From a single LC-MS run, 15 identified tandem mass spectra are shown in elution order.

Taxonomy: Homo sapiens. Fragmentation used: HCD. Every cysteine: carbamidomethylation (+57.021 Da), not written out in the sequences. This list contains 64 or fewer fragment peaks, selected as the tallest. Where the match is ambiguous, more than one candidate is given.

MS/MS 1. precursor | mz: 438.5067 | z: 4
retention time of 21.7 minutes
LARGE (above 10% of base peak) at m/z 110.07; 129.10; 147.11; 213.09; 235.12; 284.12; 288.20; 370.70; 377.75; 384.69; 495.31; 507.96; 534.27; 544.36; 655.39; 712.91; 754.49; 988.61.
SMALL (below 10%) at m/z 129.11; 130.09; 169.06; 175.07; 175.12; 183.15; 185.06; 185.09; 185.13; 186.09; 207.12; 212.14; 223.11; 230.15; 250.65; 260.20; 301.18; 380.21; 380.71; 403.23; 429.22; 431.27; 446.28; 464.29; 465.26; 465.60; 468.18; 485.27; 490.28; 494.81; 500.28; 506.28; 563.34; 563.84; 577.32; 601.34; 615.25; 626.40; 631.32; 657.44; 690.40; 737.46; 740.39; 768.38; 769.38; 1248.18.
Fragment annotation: 147.11 (y1 +K) | 431.27 (y3 +QR) | 544.36 (y4 +L) | 657.44 (y5 +L) | 754.49 (y6 +P) | 377.75 (y6^2) | 446.28 (y7^2 +H) | 988.61 (y8 +P) | 494.81 (y8^2) | 563.34 (y9^2 +H) | 655.39 (y11^2 +AI) | 712.91 (y12^2 +D) | 507.96 (y13^3 +P) | 230.15 (b2 +TK) | 129.10 (y1-H2O) | 130.09 (y1-NH3) | 212.14 (b2-H2O) | 185.09 (int(PD-CO)) | 185.13 (int(AI)) | 207.12 (int(HP-CO)) | 213.09 (int(PD)) | 235.12 (int(HP)) | 284.12 (int(PDA)) | 485.27 (int(IHPH)) | 534.27 (int(PDAIH)) | 631.32 (int(PDAIHP)) | 110.07 (H immonium) | 563.84 (y9^2 iso1)
Candidates, best first:
1. TKPDAIHPHPLLQRK (0.99)
Modified residues: none
Molecular formula: C79H131N25O20
Precursor error: -1.4 ppm
Organism: Homo sapiens
Observed mass: 1749.998 Da

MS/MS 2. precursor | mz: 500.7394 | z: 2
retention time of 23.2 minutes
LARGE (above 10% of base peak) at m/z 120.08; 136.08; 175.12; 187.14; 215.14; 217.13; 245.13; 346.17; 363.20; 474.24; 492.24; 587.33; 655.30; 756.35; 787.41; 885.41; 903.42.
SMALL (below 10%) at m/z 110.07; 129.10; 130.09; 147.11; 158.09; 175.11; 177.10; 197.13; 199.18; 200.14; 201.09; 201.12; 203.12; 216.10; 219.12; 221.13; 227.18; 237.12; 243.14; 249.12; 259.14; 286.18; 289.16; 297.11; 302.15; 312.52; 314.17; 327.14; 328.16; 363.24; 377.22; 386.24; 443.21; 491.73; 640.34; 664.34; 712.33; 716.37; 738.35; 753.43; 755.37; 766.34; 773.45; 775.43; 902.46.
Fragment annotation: 175.12 (y1 +R) | 363.20 (y3 +ST) | 492.24 (y4 +Q[Deamidated]) | 655.30 (y5 +Y) | 756.35 (y6 +T) | 903.42 (y7 +F) | 245.13 (b2 +PF) | 346.17 (b3 +T) | 158.09 (y1-NH3) | 259.14 (y2-NH3) | 738.35 (y6-H2O) | 885.41 (y7-H2O) | 443.21 (y7-H2O^2) | 328.16 (b3-H2O) | 217.13 (a2) | 491.73 (parent-H2O^2) | 221.13 (int(FT-CO)) | 249.12 (int(FT)) | 120.08 (F immonium) | 136.08 (Y immonium)
Candidates, best first:
1. PFTYQ[Deamidated]STR (0.99)
Modified residues: deamidation on Q5
Molecular formula: C45H65N11O15
Precursor error: -1.9 ppm
Organism: Homo sapiens
Observed mass: 999.464 Da

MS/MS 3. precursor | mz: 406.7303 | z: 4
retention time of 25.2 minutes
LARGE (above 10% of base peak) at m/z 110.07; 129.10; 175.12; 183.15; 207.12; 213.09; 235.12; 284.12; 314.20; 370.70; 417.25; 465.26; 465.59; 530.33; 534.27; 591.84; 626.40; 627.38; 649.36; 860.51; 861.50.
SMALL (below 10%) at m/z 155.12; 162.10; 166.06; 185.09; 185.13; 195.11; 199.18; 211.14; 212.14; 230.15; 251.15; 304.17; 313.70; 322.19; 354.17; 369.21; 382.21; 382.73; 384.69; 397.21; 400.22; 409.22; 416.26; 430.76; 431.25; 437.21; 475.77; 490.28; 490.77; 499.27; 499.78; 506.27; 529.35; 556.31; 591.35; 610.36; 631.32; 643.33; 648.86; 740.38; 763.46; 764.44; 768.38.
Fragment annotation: 175.12 (y1 +R) | 304.17 (y2 +Q[Deamidated]) | 417.25 (y3 +L) | 530.33 (y4 +L) | 627.38 (y5 +P) | 314.20 (y5^2) | 764.44 (y6 +H) | 382.73 (y6^2) | 861.50 (y7 +P) | 431.25 (y7^2) | 499.78 (y8^2 +H) | 591.84 (y10^2 +AI) | 649.36 (y11^2 +D) | 465.59 (y12^3 +P) | 230.15 (b2 +TK) | 382.21 (b7^2) | 400.22 (y3-NH3) | 610.36 (y5-NH3) | 212.14 (b2-H2O) | 183.15 (int(PL-CO)) | 185.09 (int(PD-CO)) | 185.13 (int(AI)) | 207.12 (int(HP-CO)) | 211.14 (int(PL)) | 213.09 (int(PD)) | 235.12 (int(HP)) | 251.15 (int(IH)) | 284.12 (int(PDA)) | 322.19 (int(AIH)) | 397.21 (int(PDAI)) | 437.21 (int(DAIH)) | 534.27 (int(PDAIH)) | 631.32 (int(PDAIHP)) | 110.07 (H immonium)
Candidates, best first:
1. TKPDAIHPHPLLQ[Deamidated]R (0.98)
Modified residues: deamidation on Q13
Molecular formula: C73H118N22O20
Precursor error: +1.7 ppm
Organism: Homo sapiens
Observed mass: 1622.892 Da

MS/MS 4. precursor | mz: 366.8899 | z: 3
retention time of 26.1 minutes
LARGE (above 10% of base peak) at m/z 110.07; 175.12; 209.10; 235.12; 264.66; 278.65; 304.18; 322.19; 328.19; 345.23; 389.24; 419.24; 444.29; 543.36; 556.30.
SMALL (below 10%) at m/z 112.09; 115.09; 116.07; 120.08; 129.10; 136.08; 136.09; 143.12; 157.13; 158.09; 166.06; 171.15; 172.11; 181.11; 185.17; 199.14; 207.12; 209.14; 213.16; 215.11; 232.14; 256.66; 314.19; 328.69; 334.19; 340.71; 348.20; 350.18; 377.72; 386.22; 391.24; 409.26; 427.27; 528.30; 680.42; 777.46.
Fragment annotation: 175.12 (y1 +R) | 232.14 (y2 +G) | 345.23 (y3 +L) | 444.29 (y4 +V) | 543.36 (y5 +V) | 680.42 (y6 +H) | 340.71 (y6^2) | 389.24 (y7^2 +P) | 209.10 (b2 +HA) | 322.19 (b3 +I) | 419.24 (b4 +P) | 556.30 (b5 +H) | 278.65 (b5^2) | 377.72 (b7^2 +VV) | 158.09 (y1-NH3) | 215.11 (y2-NH3) | 427.27 (y4-NH3) | 304.18 (b3-H2O) | 181.11 (a2) | 391.24 (a4) | 528.30 (a5) | 171.15 (int(VV-CO)) | 185.17 (int(VL-CO)) | 199.14 (int(VV)) | 207.12 (int(PH-CO)) | 213.16 (int(VL)) | 235.12 (int(PH)) | 334.19 (int(PHV)) | 348.20 (int(IPH)) | 110.07 (H immonium) | 112.09 (R-NH3 immonium)
Candidates, best first:
1. HAIPHVVLGR (0.99)
Modified residues: none
Molecular formula: C50H83N17O11
Precursor error: +1.9 ppm
Organism: Homo sapiens
Observed mass: 1097.648 Da

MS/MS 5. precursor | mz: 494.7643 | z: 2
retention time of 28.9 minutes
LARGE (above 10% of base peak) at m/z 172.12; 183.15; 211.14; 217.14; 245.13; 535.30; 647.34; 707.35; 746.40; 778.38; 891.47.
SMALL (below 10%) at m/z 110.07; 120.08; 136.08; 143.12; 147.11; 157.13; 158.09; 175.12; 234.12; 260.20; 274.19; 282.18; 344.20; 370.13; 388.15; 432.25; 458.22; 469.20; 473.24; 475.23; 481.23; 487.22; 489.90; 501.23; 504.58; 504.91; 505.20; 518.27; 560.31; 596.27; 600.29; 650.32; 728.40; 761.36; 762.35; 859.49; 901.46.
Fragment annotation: 175.12 (y1 +R) | 274.19 (y2 +V) | 535.30 (y4 +NF) | 650.32 (y5 +D) | 707.35 (y6 +G) | 778.38 (y7 +A) | 891.47 (y8 +L) | 211.14 (b2 +PL) | 282.18 (b3 +A) | 158.09 (y1-NH3) | 518.27 (y4-NH3) | 761.36 (y7-NH3) | 183.15 (a2) | 120.08 (F immonium)
Candidates, best first:
1. PLAGDNFVR (0.99)
Modified residues: none
Molecular formula: C44H69N13O13
Precursor error: +0.3 ppm
Organism: Homo sapiens
Observed mass: 987.514 Da

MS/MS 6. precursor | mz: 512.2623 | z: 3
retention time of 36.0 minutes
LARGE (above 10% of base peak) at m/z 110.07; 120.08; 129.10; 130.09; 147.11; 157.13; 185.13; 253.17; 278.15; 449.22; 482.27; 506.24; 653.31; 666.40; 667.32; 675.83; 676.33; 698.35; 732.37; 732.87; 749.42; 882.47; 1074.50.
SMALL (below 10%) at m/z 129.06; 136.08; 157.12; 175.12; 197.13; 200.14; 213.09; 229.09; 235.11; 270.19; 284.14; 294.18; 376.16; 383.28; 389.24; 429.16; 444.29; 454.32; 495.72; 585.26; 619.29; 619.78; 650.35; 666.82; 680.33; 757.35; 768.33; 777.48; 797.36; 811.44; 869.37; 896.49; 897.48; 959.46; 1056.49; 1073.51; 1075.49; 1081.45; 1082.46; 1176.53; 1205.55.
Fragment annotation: 147.11 (y1 +K) | 278.15 (y2 +M) | 449.22 (y4 +GN) | 506.24 (y5 +G) | 653.31 (y6 +F) | 768.33 (y7 +D) | 869.37 (y8 +T) | 1081.45 (y10 +PD) | 619.29 (y11^2 +R) | 675.83 (y12^2 +L) | 732.37 (y13^2 +L) | 185.13 (b2 +AL) | 454.32 (b4 +LR) | 666.40 (b6 +PD) | 882.47 (b8 +TD) | 129.10 (y1-H2O) | 130.09 (y1-NH3) | 666.82 (y12-H2O^2) | 157.13 (a2) | 213.09 (int(PD)) | 229.09 (int(GGN)) | 270.19 (int(LR)) | 376.16 (int(FGGN)) | 383.28 (int(LLR)) | 429.16 (int(PDTD)) | 482.27 (int(LRPD)) | 120.08 (F immonium) | 619.78 (y11^2 iso1) | 667.32 (y12-H2O^2 iso1) | 676.33 (y12^2 iso1) | 732.87 (y13^2 iso1) | 1082.46 (y10 iso1)
Candidates, best first:
1. ALLRPDTDFGGNMK (0.99)
Modified residues: none
Molecular formula: C66H107N19O21S
Precursor error: +2.7 ppm
Organism: Homo sapiens
Observed mass: 1533.765 Da

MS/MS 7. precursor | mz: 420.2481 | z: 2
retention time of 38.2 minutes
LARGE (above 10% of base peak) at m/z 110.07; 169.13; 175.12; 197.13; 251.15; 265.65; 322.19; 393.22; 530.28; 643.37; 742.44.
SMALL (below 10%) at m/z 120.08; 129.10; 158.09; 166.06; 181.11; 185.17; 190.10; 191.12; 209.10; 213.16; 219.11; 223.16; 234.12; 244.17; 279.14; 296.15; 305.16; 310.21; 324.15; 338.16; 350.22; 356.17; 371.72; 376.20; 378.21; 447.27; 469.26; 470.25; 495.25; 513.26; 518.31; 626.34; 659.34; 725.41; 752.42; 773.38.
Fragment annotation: 175.12 (y1 +R) | 322.19 (y2 +F) | 393.22 (y3 +A) | 530.28 (y4 +H) | 265.65 (y4^2) | 643.37 (y5 +I) | 742.44 (y6 +V) | 371.72 (y6^2) | 197.13 (b2 +PV) | 310.21 (b3 +I) | 447.27 (b4 +H) | 518.31 (b5 +A) | 158.09 (y1-NH3) | 305.16 (y2-NH3) | 376.20 (y3-NH3) | 513.26 (y4-NH3) | 626.34 (y5-NH3) | 725.41 (y6-NH3) | 169.13 (a2) | 181.11 (int(HA-CO)) | 185.17 (int(VI-CO)) | 191.12 (int(AF-CO)) | 209.10 (int(HA)) | 213.16 (int(VI)) | 219.11 (int(AF)) | 223.16 (int(IH-CO)) | 251.15 (int(IH)) | 350.22 (int(VIH)) | 356.17 (int(HAF)) | 469.26 (int(IHAF)) | 110.07 (H immonium) | 120.08 (F immonium)
Candidates, best first:
1. PVIHAFR (0.99)
Modified residues: none
Molecular formula: C40H62N12O8
Precursor error: +0.3 ppm
Organism: Homo sapiens
Observed mass: 838.482 Da

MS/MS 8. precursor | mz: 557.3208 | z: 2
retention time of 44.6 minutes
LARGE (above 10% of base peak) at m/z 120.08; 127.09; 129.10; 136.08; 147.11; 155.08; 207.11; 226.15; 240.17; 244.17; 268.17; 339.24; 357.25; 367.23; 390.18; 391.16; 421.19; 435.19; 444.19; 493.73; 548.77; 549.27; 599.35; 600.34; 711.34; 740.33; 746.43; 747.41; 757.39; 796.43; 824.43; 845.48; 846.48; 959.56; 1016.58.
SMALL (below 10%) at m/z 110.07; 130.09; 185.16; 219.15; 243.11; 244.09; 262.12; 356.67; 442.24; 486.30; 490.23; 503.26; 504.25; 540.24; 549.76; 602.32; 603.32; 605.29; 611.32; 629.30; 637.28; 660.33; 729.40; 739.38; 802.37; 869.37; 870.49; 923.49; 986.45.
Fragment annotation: 147.11 (y1 +K) | 244.17 (y2 +P) | 357.25 (y3 +L) | 600.34 (y5 +NQ[Deamidated]) | 747.41 (y6 +F) | 846.48 (y7 +V) | 959.56 (y8 +L) | 1016.58 (y9 +G) | 155.08 (b2 +PG) | 268.17 (b3 +L) | 367.23 (b4 +V) | 757.39 (b7 +FNQ[Deamidated]) | 129.10 (y1-H2O) | 130.09 (y1-NH3) | 226.15 (y2-H2O) | 339.24 (y3-H2O) | 611.32 (b6-NH3) | 739.38 (b7-H2O) | 127.09 (a2) | 240.17 (a3) | 729.40 (a7) | 244.09 (int(NQ[Deamidated])) | 262.12 (int(FN)) | 391.16 (int(FNQ[Deamidated])) | 490.23 (int(VFNQ[Deamidated])) | 120.08 (F immonium)
Candidates, best first:
1. PGLVFNQ[Deamidated]LPK (0.90)
2. PGLVFN[Deamidated]QLPK (0.05)
The site of the modification is ambiguous.
Modified residues: deamidation on Q7
Molecular formula: C53H84N12O14
Precursor error: +3.6 ppm
Organism: Homo sapiens
Observed mass: 1112.627 Da

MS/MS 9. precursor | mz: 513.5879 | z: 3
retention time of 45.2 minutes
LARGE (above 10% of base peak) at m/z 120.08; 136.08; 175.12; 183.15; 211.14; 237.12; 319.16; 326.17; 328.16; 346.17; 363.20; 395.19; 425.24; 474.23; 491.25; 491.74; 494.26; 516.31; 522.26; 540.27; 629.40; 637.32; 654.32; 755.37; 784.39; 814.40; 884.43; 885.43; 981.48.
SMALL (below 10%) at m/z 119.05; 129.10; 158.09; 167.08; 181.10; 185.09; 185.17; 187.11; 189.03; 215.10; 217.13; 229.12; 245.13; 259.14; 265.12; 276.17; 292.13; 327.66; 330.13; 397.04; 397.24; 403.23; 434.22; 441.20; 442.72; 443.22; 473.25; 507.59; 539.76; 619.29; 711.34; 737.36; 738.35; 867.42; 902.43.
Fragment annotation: 175.12 (y1 +R) | 276.17 (y2 +T) | 363.20 (y3 +S) | 491.25 (y4 +Q) | 654.32 (y5 +Y) | 327.66 (y5^2) | 755.37 (y6 +T) | 902.43 (y7 +F) | 211.14 (b2 +PI) | 326.17 (b3 +D) | 425.24 (b4 +V) | 540.27 (b5 +D) | 637.32 (b6 +P) | 784.39 (b7 +F) | 885.43 (b8 +T) | 158.09 (y1-NH3) | 259.14 (y2-NH3) | 346.17 (y3-NH3) | 473.25 (y4-H2O) | 474.23 (y4-NH3) | 237.12 (y4-H2O^2) | 737.36 (y6-H2O) | 738.35 (y6-NH3) | 884.43 (y7-H2O) | 442.72 (y7-H2O^2) | 981.48 (y8-H2O) | 522.26 (b5-H2O) | 867.42 (b8-H2O) | 183.15 (a2) | 397.24 (a4) | 507.59 (parent-H2O^3) | 187.11 (int(DV-CO)) | 215.10 (int(DV)) | 217.13 (int(PF-CO)) | 229.12 (int(ID)) | 245.13 (int(PF)) | 265.12 (int(TY)) | 292.13 (int(YQ)) | 330.13 (int(DVD)) | 443.22 (int(IDVD)) | 120.08 (F immonium) | 136.08 (Y immonium)
Candidates, best first:
1. PIDVDPFTYQSTR (0.99)
Modified residues: none
Molecular formula: C69H103N17O23
Precursor error: +0.4 ppm
Organism: Homo sapiens
Observed mass: 1537.742 Da

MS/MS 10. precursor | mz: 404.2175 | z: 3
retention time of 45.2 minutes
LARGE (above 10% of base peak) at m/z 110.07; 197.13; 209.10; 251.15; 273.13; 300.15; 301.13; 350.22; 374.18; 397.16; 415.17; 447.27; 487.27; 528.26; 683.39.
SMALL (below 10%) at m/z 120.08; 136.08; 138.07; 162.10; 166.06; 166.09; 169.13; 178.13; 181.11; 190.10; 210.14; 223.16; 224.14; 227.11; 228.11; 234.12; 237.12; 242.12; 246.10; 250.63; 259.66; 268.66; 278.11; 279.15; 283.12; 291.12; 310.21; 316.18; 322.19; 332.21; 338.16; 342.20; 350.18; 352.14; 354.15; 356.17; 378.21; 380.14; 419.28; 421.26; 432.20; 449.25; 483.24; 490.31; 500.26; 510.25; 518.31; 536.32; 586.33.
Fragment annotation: 166.09 (y1 +F) | 237.12 (y2 +A) | 374.18 (y3 +H) | 487.27 (y4 +I) | 586.33 (y5 +V) | 683.39 (y6 +P) | 342.20 (y6^2) | 301.13 (b2 +HY) | 415.17 (b3 +N) | 528.26 (b4 +I) | 356.17 (y3-H2O) | 283.12 (b2-H2O) | 397.16 (b3-H2O) | 510.25 (b4-H2O) | 273.13 (a2) | 500.26 (a4) | 169.13 (int(PV-CO)) | 181.11 (int(HA-CO)) | 197.13 (int(PV)) | 209.10 (int(HA)) | 223.16 (int(IH-CO)) | 251.15 (int(IH)) | 278.11 (int(YN)) | 310.21 (int(IPV)) | 322.19 (int(IHA)) | 350.22 (int(VIH)) | 421.26 (int(VIHA)) | 447.27 (int(PVIH)) | 518.31 (int(PVIHA)) | 110.07 (H immonium) | 120.08 (F immonium) | 136.08 (Y immonium)
Candidates, best first:
1. HYNIPVIHAF (0.99)
Modified residues: none
Molecular formula: C59H83N15O13
Precursor error: +1.0 ppm
Organism: Homo sapiens
Observed mass: 1209.631 Da

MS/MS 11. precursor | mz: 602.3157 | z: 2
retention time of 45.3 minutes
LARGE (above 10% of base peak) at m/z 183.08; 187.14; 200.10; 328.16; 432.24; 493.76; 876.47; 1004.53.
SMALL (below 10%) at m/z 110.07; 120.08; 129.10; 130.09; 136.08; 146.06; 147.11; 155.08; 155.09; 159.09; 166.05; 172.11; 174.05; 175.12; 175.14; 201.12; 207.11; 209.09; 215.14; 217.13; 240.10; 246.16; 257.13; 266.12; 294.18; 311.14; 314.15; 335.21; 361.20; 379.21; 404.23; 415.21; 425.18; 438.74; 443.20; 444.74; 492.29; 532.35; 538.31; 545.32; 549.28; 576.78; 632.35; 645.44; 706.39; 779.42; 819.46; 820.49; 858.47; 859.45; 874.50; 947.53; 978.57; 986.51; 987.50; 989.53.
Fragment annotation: 175.12 (y1 +R) | 246.16 (y2 +A) | 432.24 (y3 +W) | 545.32 (y4 +L) | 632.35 (y5 +S) | 779.42 (y6 +F) | 876.47 (y7 +P) | 438.74 (y7^2) | 1004.53 (y8 +Q) | 200.10 (b2 +AQ) | 328.16 (b3 +Q) | 415.21 (y3-NH3) | 858.47 (y7-H2O) | 859.45 (y7-NH3) | 987.50 (y8-NH3) | 493.76 (y8-H2O^2) | 183.08 (b2-NH3) | 311.14 (b3-NH3) | 172.11 (a2) | 201.12 (int(SL)) | 257.13 (int(QQ)) | 120.08 (F immonium) | 159.09 (W immonium)
Candidates, best first:
1. AQQPFSLWAR (0.99)
Modified residues: none
Molecular formula: C56H82N16O14
Precursor error: -2.3 ppm
Organism: Homo sapiens
Observed mass: 1202.617 Da

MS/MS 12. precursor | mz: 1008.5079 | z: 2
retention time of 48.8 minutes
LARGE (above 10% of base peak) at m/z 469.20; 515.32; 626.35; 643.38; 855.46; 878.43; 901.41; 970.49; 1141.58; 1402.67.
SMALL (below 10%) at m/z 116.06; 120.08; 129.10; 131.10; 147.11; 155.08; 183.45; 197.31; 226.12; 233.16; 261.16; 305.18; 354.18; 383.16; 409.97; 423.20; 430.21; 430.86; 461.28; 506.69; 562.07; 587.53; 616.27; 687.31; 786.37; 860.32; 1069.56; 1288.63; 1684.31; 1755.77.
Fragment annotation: 147.11 (y1 +K) | 305.18 (y3 +SA) | 515.32 (y5 +PL) | 643.38 (y6 +Q) | 855.46 (y8 +PD) | 970.49 (y9 +D) | 1069.56 (y10 +V) | 1402.67 (y13 +DFA) | 878.43 (y18^2) | 261.16 (b2 +FL) | 129.10 (y1-H2O) | 626.35 (y6-NH3) | 233.16 (a2) | 155.08 (int(PG)) | 226.12 (int(QP)) | 354.18 (int(PGAGA)) | 469.20 (int(PGAGAD)) | 120.08 (F immonium)
Candidates, best first:
1. FLPGAGADFAVDPDQPLSAK (0.90)
Modified residues: none
Molecular formula: C92H138N22O29
Precursor error: +0.6 ppm
Organism: Homo sapiens
Observed mass: 2015.001 Da

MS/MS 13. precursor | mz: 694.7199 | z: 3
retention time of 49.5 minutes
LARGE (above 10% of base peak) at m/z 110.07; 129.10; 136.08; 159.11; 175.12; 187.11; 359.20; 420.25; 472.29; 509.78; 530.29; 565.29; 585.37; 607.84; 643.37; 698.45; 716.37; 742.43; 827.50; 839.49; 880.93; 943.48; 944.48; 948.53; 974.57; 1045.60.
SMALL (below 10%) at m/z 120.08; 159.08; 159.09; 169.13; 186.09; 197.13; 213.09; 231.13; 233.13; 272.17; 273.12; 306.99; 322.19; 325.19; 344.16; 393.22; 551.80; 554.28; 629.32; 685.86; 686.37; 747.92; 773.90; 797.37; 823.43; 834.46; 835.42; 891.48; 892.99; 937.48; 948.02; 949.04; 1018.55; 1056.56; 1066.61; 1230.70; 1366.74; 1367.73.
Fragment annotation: 175.12 (y1 +R) | 322.19 (y2 +F) | 393.22 (y3 +A) | 530.29 (y4 +H) | 643.37 (y5 +I) | 742.43 (y6 +V) | 839.49 (y7 +P) | 420.25 (y7^2) | 1066.61 (y9 +NI) | 1366.74 (y11 +HY) | 325.19 (int(NIP)) | 110.07 (H immonium) | 120.08 (F immonium) | 136.08 (Y immonium)
Candidates, best first:
1. [Acetyl]-AVLYARHYNIPVIHAFR (0.99)
Modified residues: acetylation on the N-terminus
Molecular formula: C99H148N28O22
Precursor error: +2.7 ppm
Organism: Homo sapiens
Observed mass: 2081.138 Da

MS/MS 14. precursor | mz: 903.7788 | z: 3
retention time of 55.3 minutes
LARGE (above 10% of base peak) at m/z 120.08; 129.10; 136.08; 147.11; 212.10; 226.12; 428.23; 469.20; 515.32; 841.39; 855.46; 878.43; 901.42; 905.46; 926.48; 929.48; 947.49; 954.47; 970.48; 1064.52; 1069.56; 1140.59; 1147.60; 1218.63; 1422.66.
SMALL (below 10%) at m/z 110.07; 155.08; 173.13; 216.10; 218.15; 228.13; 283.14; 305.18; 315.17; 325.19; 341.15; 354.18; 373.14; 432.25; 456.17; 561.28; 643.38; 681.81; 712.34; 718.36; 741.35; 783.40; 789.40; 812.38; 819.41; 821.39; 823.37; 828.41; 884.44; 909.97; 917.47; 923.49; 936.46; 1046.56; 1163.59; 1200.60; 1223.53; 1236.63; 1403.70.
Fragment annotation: 147.11 (y1 +K) | 218.15 (y2 +A) | 305.18 (y3 +S) | 515.32 (y5 +PL) | 643.38 (y6 +Q) | 855.46 (y8 +PD) | 428.23 (y8^2) | 970.48 (y9 +D) | 1069.56 (y10 +V) | 1140.59 (y11 +A) | 878.43 (y18^2) | 841.39 (b8) | 954.47 (b9 +L) | 1422.66 (b15) | 129.10 (y1-H2O) | 821.39 (y17-NH3^2) | 823.37 (b8-H2O) | 936.46 (b9-H2O) | 155.08 (int(PG)) | 226.12 (int(QP)) | 283.14 (int(PGAG)) | 341.15 (int(PDQ)) | 354.18 (int(PGAGA)) | 456.17 (int(DPDQ)) | 469.20 (int(PGAGAD)) | 110.07 (H immonium) | 120.08 (F immonium)
Candidates, best first:
1. GSHPDLSFLPGAGADFAVDPDQPLSAK (0.90)
Modified residues: none
Molecular formula: C121H181N31O40
Precursor error: +2.3 ppm
Organism: Homo sapiens
Observed mass: 2708.315 Da

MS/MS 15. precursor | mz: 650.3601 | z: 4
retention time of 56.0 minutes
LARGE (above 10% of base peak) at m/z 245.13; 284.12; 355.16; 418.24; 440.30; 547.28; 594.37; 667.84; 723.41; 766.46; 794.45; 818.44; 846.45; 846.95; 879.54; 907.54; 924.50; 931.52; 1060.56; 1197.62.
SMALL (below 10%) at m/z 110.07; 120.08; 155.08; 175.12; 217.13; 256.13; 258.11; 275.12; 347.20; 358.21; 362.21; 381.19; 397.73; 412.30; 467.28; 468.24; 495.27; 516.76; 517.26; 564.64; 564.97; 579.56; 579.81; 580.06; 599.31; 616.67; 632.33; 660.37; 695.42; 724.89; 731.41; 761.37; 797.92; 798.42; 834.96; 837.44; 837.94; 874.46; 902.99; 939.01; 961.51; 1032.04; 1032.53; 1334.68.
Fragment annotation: 175.12 (y1 +R) | 347.20 (y3 +AT) | 418.24 (y4 +A) | 547.28 (y5 +E) | 660.37 (y6 +L) | 731.41 (y7 +A) | 818.44 (y8 +S) | 931.52 (y9 +L) | 1060.56 (y10 +E) | 1197.62 (y11 +H) | 599.31 (y11^2) | 1334.68 (y12 +H) | 667.84 (y12^2) | 797.92 (y14^2 +FI) | 846.45 (y15^2 +P) | 564.64 (y15^3) | 902.99 (y16^2 +L) | 440.30 (b4) | 594.37 (b6 +PG) | 723.41 (b7 +E) | 362.21 (b7^2) | 794.45 (b8 +A) | 397.73 (b8^2) | 907.54 (b9 +L) | 837.44 (y15-H2O^2) | 837.94 (y15-NH3^2) | 961.51 (b18-NH3^2) | 412.30 (a4) | 695.42 (a7) | 766.46 (a8) | 879.54 (a9) | 155.08 (int(PG)) | 217.13 (int(PF-CO)) | 245.13 (int(PF)) | 258.11 (int(GEA)) | 275.12 (int(HH)) | 284.12 (int(PGE)) | 355.16 (int(PGEA)) | 358.21 (int(LPF)) | 495.27 (int(PFIH)) | 632.33 (int(PFIHH)) | 761.37 (int(PFIHHE)) | 110.07 (H immonium) | 120.08 (F immonium) | 564.97 (y15^3 iso1) | 798.42 (y14^2 iso1) | 846.95 (y15^2 iso1)
Candidates, best first:
1. RLGIPGEALPFIHHELSALEAATR (0.99)
Modified residues: none
Molecular formula: C117H188N34O33
Precursor error: +1.3 ppm
Organism: Homo sapiens
Observed mass: 2597.411 Da